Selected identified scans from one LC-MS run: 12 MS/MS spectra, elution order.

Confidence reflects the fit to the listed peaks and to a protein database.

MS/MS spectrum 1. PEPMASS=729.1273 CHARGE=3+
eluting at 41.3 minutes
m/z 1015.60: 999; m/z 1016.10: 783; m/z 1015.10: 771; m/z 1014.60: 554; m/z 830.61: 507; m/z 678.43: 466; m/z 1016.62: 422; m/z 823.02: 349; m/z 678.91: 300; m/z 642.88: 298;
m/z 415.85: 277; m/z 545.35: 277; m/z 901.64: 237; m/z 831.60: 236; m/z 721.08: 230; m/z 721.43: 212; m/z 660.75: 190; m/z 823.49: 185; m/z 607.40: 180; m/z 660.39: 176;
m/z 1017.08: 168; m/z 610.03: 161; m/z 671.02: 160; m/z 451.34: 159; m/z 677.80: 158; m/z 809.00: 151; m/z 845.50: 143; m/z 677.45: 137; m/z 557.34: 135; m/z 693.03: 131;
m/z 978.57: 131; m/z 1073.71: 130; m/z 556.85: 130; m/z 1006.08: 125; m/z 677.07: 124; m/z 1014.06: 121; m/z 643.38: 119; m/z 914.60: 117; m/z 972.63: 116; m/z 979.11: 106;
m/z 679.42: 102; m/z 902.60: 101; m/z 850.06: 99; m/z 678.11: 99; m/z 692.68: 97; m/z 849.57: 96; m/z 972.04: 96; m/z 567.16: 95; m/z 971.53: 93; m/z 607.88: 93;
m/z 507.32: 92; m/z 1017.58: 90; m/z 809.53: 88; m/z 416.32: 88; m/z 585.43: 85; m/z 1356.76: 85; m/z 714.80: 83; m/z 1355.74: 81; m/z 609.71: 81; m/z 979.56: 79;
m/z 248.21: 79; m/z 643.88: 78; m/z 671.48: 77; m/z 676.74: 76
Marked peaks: y3 830.61; y4 901.64; y4(2+) 451.34; y5 972.63; y6 1073.71; y9(2+) 671.02; y10(2+) 850.06; y11(3+) 610.03; b3 845.50; b5(2+) 507.32; b6(2+) 557.34; b7(2+) 607.40; b8(2+) 642.88; b9 1355.74; b9(2+) 678.43; y3+i 831.60; y4+i 902.60; b9+i 1356.76
Candidate: (tmt)-EEK(tmt)PAVTAAPK(tmt)K(tmt), probability 99%
Monoisotopic mass: 2184.3653 Da
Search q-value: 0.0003

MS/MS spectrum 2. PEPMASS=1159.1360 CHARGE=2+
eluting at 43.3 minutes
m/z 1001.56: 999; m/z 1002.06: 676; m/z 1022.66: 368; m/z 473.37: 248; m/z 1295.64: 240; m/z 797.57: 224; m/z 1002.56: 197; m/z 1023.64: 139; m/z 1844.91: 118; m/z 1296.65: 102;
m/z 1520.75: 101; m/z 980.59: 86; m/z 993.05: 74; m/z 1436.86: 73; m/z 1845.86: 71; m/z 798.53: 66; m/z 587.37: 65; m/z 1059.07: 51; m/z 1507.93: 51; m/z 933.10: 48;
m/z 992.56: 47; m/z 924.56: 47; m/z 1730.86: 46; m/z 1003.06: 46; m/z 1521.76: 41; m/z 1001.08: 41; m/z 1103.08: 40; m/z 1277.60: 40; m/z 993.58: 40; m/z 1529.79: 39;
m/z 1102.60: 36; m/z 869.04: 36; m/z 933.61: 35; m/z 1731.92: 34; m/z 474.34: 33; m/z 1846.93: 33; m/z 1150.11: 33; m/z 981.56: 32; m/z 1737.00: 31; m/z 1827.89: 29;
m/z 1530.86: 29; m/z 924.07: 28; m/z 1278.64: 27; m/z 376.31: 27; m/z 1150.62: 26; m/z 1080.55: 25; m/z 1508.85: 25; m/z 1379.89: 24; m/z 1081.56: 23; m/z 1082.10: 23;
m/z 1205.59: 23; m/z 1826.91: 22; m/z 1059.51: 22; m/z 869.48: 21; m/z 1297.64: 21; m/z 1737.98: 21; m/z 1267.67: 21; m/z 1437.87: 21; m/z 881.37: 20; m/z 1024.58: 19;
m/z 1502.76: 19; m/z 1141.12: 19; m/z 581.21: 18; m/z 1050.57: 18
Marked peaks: y1 376.31; y2 473.37; y3 587.37; y5 797.57; y7 1022.66; y8 1379.89; y9 1436.86; y10 1507.93; y12 1737.00; y12(2+) 869.04; y13(2+) 933.10; y14(2+) 1001.56; y15(2+) 1059.07; y16(2+) 1102.60; b5 581.21; b8 881.37; b10 1295.64; b12 1520.75; b14 1730.86; b15 1844.91; y13-H2O(2+) 924.07; b10-H2O 1277.60; b12-H2O 1502.76; b15-H2O 1826.91; b15-NH3 1827.89; a10 1267.67; precursor-H2O(2+) 1150.11; y2+i 474.34; y5+i 798.53; y7+i 1023.64; b10+i 1296.65; y9+i 1437.87; y10+i 1508.85; b12+i 1521.76; b14+i 1731.92; y12+i 1737.98; b15+i 1845.86
Candidate: (ac)-ASDHQTQAGK(tmt)PQPLNPK(tmt), probability 99%
Monoisotopic mass: 2316.2592 Da
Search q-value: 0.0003
Organism: Bos taurus

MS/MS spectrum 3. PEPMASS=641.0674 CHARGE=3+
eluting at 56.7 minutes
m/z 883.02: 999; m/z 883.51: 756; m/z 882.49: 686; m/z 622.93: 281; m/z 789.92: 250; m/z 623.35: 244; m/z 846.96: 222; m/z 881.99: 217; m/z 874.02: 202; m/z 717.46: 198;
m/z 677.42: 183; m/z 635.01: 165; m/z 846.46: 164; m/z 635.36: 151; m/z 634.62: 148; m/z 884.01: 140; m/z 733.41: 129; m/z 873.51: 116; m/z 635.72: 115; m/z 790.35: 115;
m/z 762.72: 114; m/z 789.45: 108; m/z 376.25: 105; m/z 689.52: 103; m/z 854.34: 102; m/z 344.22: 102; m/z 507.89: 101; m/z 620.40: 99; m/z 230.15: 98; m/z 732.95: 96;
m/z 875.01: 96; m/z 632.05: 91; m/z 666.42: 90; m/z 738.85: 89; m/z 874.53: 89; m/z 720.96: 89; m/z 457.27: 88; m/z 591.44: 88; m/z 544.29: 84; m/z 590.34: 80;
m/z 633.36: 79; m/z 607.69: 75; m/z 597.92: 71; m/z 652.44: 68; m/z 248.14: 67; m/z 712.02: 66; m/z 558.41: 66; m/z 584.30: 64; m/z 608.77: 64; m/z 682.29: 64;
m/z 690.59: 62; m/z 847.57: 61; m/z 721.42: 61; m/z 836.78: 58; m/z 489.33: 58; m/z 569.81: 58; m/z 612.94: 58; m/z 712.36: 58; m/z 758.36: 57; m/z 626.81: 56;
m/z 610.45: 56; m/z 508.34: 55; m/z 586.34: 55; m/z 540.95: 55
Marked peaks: y1 376.25; y2 489.33; y3 590.34; y4 677.42; y8(2+) 689.52; y9(2+) 733.41; y10(2+) 789.92; b1 344.22; b2 457.27; b3 544.29; b5(2+) 507.89; b6(2+) 558.41; b7(2+) 622.93; b8(2+) 666.42; precursor-H2O(3+) 635.36
Candidate: (tmt)-NLSIK(tmt)TESTLK(tmt), probability 99%
Monoisotopic mass: 1920.1864 Da
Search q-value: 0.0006
Organism: Bos taurus

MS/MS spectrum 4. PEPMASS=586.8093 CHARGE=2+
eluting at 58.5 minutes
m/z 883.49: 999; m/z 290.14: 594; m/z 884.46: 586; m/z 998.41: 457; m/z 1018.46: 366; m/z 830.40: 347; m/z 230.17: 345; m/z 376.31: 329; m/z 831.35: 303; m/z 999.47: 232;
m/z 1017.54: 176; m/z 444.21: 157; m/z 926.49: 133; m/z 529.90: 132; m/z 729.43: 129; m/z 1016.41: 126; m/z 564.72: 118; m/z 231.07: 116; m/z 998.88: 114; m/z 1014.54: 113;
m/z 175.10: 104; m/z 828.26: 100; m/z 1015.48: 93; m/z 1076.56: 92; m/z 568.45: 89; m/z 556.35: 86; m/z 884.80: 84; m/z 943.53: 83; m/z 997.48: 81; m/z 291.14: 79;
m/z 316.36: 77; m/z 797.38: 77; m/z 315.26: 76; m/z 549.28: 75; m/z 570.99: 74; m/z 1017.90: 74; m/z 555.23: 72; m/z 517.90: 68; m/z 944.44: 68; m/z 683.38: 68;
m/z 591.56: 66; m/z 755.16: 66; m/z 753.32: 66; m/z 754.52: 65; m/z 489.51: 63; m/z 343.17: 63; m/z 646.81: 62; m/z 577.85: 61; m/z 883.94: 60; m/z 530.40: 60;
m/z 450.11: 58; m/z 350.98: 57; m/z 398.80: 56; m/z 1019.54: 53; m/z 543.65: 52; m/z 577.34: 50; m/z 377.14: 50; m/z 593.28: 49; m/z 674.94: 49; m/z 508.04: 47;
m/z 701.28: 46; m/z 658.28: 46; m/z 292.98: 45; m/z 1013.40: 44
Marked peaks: y1 175.10; y2 290.14; y5 729.43; y6 830.40; b1 343.17; b2 444.21; b3 591.56; b5 883.49; b6 998.41; a1 315.26; precursor-H2O(2+) 577.85
Candidate: (tmt)-ITFYEDR, probability 98%
Monoisotopic mass: 1171.6076 Da
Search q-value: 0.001

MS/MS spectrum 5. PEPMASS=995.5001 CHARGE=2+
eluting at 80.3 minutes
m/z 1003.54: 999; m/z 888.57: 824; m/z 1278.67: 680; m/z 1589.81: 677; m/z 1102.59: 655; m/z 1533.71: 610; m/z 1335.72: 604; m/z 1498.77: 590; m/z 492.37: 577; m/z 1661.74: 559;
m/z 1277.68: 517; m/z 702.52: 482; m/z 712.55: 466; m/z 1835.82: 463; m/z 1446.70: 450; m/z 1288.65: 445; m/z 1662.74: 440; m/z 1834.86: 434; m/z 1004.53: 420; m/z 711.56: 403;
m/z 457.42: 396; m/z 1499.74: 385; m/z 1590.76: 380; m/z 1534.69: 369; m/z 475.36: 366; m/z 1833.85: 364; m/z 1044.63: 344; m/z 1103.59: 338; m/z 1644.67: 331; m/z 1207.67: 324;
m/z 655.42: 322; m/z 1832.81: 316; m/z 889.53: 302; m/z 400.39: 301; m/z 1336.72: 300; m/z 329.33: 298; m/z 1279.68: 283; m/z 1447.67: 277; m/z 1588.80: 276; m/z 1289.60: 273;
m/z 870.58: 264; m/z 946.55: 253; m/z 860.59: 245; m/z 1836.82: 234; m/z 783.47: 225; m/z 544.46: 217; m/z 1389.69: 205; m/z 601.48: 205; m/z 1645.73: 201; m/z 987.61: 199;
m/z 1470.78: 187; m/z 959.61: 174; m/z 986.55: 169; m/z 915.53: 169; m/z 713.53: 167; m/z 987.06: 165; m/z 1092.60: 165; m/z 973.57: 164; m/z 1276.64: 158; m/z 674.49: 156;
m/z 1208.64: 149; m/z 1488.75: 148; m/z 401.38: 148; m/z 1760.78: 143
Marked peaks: y4 492.37; y5 655.42; y6 783.47; y7 946.55; y8 1003.54; y9 1102.59; y10 1288.65; y11 1389.69; y12 1446.70; y13 1533.71; y14 1661.74; b1 329.33; b2 457.42; b3 544.46; b4 601.48; b5 702.52; b6 888.57; b7 987.61; b8 1044.63; b9 1207.67; b10 1335.72; b11 1498.77; b6-H2O 870.58; a5 674.49; a6 860.59; a7 959.61; a11 1470.78; precursor-H2O(2+) 986.55; b6+i 889.53; y8+i 1004.53; y9+i 1103.59; b9+i 1208.64; y10+i 1289.60; b10+i 1336.72; y12+i 1447.67; b11+i 1499.74; y13+i 1534.69; y14+i 1662.74
Candidate: (tmt)-VQSGTWVGYQYPGYR, probability 99%
Monoisotopic mass: 1988.9948 Da
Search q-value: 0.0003

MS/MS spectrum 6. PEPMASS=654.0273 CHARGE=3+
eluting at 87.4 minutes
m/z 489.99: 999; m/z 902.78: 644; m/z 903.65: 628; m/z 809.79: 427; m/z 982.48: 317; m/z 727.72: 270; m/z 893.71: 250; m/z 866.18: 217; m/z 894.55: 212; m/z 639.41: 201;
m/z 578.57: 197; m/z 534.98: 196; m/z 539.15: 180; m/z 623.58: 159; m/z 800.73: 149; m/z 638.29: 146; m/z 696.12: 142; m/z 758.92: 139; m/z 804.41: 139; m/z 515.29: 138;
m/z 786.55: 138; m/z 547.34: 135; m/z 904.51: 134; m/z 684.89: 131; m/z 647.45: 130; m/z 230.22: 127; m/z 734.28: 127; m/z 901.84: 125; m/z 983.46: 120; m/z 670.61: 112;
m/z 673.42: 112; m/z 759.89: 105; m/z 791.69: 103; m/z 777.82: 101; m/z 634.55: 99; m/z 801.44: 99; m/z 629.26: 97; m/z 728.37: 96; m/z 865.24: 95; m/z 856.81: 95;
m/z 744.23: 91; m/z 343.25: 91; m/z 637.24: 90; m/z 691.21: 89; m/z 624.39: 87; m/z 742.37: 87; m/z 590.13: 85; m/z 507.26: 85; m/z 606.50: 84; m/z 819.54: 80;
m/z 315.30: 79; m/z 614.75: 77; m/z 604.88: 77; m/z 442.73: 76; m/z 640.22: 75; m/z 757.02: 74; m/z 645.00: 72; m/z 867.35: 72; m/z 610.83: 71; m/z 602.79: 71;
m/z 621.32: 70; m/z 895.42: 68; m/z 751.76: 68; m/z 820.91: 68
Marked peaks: y4 507.26; y5 621.32; y6(2+) 489.99; y7(2+) 547.34; y10(2+) 758.92; y11(2+) 809.79; b1 343.25; b6 982.48; b7(2+) 670.61; b8(2+) 727.72; b10(2+) 865.24; b11(2+) 893.71; y8-H2O(2+) 602.79; a1 315.30; b6+i 983.46
Candidate: (tmt)-ITFFEDK(tmt)NFQGR, probability 99%
Monoisotopic mass: 1959.0620 Da
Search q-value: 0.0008
Organism: Bos taurus

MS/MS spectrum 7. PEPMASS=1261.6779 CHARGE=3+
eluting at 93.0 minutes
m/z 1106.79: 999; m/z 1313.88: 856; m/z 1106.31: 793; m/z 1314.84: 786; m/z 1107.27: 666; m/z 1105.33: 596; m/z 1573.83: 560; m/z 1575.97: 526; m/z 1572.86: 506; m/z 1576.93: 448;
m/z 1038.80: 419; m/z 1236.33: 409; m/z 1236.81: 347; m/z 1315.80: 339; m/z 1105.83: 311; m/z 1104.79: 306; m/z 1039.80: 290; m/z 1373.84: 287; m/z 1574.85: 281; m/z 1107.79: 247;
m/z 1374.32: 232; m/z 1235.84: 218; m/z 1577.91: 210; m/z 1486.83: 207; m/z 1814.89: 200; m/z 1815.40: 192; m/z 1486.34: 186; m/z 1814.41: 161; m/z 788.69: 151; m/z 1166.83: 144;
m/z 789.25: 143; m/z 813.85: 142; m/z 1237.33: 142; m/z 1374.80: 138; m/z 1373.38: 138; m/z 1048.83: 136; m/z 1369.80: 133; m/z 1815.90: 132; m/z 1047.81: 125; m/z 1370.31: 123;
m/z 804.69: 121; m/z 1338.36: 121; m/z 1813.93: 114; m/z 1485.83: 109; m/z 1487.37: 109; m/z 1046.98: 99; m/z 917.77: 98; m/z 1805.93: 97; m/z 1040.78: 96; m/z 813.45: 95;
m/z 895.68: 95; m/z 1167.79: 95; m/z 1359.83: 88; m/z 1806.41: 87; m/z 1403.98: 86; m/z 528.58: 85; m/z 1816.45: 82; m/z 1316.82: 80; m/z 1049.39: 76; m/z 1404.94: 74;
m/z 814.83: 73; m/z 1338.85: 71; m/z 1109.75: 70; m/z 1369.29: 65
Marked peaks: y7 813.45; y9 1038.80; y10 1109.75; y11 1166.83; y12 1313.88; y14 1485.83; y15 1572.86; y18(2+) 1104.79; y21(2+) 1369.29; b3 528.58; b5 804.69; b6 917.77; b8 1403.98; b10 1575.97; b10(2+) 788.69; b12(2+) 1048.83; b13(2+) 1106.31; b16(2+) 1235.84; b19(2+) 1373.38; y9+i 1039.80; y11+i 1167.79; y12+i 1314.84; b8+i 1404.94; y15+i 1573.83; b10+i 1576.93
Candidate: (tmt)-GLQYLLEK(tmt)GDYK(tmt)DSGDFGAPQPQVQSVR, probability 99%
Monoisotopic mass: 3782.0248 Da
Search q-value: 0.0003
Organism: Bos taurus

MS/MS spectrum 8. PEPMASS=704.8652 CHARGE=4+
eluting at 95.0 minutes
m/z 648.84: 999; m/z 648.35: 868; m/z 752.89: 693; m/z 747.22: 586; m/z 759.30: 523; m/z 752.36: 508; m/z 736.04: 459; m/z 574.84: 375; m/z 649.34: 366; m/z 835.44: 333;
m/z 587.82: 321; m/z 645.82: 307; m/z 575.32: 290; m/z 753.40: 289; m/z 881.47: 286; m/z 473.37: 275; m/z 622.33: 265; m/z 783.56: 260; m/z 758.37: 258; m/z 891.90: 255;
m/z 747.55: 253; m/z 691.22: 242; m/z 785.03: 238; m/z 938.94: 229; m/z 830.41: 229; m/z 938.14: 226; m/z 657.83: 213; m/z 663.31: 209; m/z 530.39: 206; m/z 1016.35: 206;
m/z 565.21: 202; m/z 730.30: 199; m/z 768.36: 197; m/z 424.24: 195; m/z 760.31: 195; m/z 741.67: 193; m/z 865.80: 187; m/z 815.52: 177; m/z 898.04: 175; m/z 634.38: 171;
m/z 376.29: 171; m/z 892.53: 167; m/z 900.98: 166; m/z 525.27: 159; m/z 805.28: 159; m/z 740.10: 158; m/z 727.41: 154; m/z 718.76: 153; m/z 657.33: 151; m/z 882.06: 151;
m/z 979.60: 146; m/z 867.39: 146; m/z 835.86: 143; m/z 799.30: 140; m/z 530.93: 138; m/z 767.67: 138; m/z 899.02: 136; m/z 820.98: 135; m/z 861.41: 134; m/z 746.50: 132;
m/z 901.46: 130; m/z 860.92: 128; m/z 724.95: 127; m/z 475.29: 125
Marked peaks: y4 565.21; y5 622.33; y6 759.30; y7 830.41; y8 1016.35; b3(2+) 424.24; b5(2+) 530.39; b6(2+) 587.82; b7(2+) 645.82; b9(2+) 752.89; b12(2+) 900.98; b11-H2O(2+) 835.44; y6+i 760.31
Candidate: (tmt)-K(tmt)MEIVDDDVPSLWAHGFQDR, probability 99%
Monoisotopic mass: 2815.4369 Da
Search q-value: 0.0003

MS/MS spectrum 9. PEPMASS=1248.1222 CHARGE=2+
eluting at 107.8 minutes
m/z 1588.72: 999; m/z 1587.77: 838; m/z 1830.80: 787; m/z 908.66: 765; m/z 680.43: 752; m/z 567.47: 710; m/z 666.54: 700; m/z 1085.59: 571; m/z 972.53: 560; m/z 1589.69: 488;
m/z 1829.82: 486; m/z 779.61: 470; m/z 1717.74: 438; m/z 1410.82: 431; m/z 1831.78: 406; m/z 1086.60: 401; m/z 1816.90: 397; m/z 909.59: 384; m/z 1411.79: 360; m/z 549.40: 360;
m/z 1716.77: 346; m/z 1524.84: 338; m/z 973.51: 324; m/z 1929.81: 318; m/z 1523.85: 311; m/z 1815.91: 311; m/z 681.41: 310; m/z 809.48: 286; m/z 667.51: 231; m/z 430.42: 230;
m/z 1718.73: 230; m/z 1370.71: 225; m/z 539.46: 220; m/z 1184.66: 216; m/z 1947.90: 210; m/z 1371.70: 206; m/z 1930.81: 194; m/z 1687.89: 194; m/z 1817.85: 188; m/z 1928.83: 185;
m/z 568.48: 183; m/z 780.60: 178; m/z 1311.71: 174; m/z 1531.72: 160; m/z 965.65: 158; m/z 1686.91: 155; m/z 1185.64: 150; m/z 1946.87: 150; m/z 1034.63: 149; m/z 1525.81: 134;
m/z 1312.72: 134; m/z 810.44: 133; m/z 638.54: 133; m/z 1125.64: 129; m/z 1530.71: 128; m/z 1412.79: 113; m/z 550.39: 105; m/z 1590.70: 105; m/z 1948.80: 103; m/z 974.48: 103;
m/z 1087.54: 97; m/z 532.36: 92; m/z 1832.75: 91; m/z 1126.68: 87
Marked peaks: y4 549.40; y5 680.43; y6 809.48; y7 972.53; y8 1085.59; y9 1184.66; y10 1370.71; y11 1530.71; y12 1587.77; y13 1716.77; y14 1829.82; b2 430.42; b3 567.47; b4 666.54; b5 779.61; b6 908.66; b7 965.65; b8 1125.64; b9 1311.71; b10 1410.82; b11 1523.85; b12 1686.91; b13 1815.91; y4-NH3 532.36; a3 539.46; a4 638.54; y4+i 550.39; b3+i 568.48; b4+i 667.51; y5+i 681.41; b5+i 780.60; y6+i 810.44; b6+i 909.59; y7+i 973.51; y8+i 1086.60; b8+i 1126.68; y9+i 1185.64; b9+i 1312.72; y10+i 1371.70; b10+i 1411.79; b11+i 1524.84; y12+i 1588.72; b12+i 1687.89; y13+i 1717.74; b13+i 1816.90
Candidate: (tmt)-SLHVLEGC(cam)WVLYEMPNYR, probability 99%
Monoisotopic mass: 2494.2340 Da
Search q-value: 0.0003

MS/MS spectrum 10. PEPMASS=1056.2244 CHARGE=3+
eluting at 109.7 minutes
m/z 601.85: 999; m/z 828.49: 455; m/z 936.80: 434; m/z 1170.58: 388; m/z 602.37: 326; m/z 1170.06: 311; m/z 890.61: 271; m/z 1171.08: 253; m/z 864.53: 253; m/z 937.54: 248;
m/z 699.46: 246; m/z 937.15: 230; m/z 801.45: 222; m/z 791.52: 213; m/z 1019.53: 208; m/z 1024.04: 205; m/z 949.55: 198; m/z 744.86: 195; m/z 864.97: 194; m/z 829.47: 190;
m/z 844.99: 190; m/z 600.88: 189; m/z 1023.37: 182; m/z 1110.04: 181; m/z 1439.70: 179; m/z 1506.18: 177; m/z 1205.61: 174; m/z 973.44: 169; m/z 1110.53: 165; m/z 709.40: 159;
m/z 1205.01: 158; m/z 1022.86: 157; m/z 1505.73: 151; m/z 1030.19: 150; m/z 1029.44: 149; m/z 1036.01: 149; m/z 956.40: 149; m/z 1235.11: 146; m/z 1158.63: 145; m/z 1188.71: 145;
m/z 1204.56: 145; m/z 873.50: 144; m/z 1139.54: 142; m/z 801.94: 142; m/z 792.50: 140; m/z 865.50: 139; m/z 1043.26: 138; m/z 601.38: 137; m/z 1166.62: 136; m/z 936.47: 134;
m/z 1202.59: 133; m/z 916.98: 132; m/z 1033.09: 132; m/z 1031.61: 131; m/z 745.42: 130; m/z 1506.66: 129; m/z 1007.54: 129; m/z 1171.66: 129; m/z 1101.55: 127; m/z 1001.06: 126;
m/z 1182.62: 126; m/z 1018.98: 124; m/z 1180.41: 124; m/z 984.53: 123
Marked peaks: y5 602.37; y6 699.46; y7 828.49; y13(2+) 864.53; y18(2+) 1188.71; b4 791.52; b5 890.61; b7 1182.62; b15(2+) 1170.58; b12-H2O(2+) 844.99; b9 or b20(2+) 1439.70; b4+i 792.50; y7+i 829.47
Candidate: (tmt)-YVWLVYEQEGPLK(tmt)C(cam)DEPILSNR, probability 90%
Monoisotopic mass: 3165.6575 Da
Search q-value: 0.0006
Organism: Bos taurus

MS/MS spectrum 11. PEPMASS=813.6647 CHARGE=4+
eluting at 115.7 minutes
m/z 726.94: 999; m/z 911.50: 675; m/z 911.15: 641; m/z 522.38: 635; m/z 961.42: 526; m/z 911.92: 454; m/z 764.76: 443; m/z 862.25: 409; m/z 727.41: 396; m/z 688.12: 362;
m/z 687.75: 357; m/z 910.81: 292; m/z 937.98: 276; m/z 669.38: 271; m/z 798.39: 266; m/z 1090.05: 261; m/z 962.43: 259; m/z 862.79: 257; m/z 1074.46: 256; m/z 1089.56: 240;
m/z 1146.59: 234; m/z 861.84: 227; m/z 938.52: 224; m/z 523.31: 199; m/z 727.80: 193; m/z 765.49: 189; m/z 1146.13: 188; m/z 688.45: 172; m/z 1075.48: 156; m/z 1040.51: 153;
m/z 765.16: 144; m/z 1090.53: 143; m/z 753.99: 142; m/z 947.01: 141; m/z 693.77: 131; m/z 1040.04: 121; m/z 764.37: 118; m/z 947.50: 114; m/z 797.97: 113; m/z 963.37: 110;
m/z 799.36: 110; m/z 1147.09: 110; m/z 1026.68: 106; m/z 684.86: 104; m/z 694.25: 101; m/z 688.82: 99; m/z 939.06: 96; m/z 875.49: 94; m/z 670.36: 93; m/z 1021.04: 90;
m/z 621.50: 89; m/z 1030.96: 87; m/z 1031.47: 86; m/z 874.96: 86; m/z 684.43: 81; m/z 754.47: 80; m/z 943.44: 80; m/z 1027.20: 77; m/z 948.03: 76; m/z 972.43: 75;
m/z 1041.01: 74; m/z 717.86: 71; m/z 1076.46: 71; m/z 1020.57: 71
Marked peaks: y4 522.38; y5 669.38; y6 798.39; y7 961.42; y8 1074.46; b11(2+) 753.99; b13(2+) 874.96; b15(2+) 947.01; b16(2+) 1040.04; b17(2+) 1089.56; b17(3+) 726.94; b18(2+) 1146.13; b18(3+) 764.76; b21(3+) 911.15; b23(3+) 972.43; y7-H2O 943.44; y4+i 523.31; y5+i 670.36; y6+i 799.36; y7+i 962.43; y8+i 1075.48
Candidate: (tmt)-FHLTEVHSLNVLEGSWVLYEM(ox)PSYR, probability 99%
Monoisotopic mass: 3250.6324 Da
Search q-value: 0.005
Organism: Bos taurus

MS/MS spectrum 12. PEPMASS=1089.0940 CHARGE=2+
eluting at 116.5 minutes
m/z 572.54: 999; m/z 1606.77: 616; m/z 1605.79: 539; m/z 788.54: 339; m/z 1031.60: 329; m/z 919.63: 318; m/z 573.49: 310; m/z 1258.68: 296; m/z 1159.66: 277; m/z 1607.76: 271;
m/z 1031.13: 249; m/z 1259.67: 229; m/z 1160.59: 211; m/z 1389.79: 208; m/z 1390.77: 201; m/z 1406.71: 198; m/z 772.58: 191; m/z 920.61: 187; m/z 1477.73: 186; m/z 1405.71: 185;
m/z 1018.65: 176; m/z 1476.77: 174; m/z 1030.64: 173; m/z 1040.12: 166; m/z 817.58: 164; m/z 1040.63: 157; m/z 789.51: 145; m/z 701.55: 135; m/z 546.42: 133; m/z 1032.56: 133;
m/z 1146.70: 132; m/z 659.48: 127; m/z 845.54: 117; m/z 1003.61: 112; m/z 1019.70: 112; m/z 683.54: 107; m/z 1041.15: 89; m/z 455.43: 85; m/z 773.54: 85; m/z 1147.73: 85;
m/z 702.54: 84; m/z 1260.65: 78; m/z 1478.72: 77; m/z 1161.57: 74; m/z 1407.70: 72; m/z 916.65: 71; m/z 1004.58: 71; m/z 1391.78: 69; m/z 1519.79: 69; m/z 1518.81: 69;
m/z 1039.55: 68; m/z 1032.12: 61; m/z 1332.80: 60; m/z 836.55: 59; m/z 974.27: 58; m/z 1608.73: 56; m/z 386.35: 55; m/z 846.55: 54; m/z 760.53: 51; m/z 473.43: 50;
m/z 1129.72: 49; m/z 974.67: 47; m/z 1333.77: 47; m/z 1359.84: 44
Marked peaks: y3 572.54; y4 701.55; y5 772.58; y6 919.63; y7 1018.65; y8 1146.70; y9 1332.80; y10 1389.79; y11 1518.81; b3 546.42; b4 659.48; b5 788.54; b6 845.54; b7 1031.60; b8 1159.66; b9 1258.68; b10 1405.71; b11 1476.77; b12 1605.79; b14(2+) 1030.64; y4-H2O 683.54; y8-NH3 1129.72; a5 760.53; y3+i 573.49; y5+i 773.54; b5+i 789.51; b6+i 846.55; y6+i 920.61; y7+i 1019.70; y8+i 1147.73; b8+i 1160.59; b9+i 1259.67; y9+i 1333.77; y10+i 1390.77; b10+i 1406.71; b11+i 1477.73; y11+i 1519.79; b12+i 1606.77
Candidate: (tmt)-MGQLEGWQVFAEPK(tmt)V, probability 99%
Monoisotopic mass: 2176.1756 Da
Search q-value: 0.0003
Organism: Bos taurus

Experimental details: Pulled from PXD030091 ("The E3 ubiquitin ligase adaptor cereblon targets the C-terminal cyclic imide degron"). Species in the dataset: Homo sapiens and Bos taurus. S-trap cleanup and on-trap trypsin digestion (47 °C, 1 h); TMT isobaric labelling quenched with Tris; high-pH reversed-phase fractionation quenched with formic acid; LC-MS/MS on Orbitrap Fusion Lumos. Sample details: material: eye lens; extract: tryptic peptides, high-pH reversed-phase fraction; fraction: 4. Proteins were cut into peptides with trypsin. Peptides were fragmented with CID and the spectra were recorded on Orbitrap Fusion Lumos. Expect fragment mass errors of up to 0.5 m/z.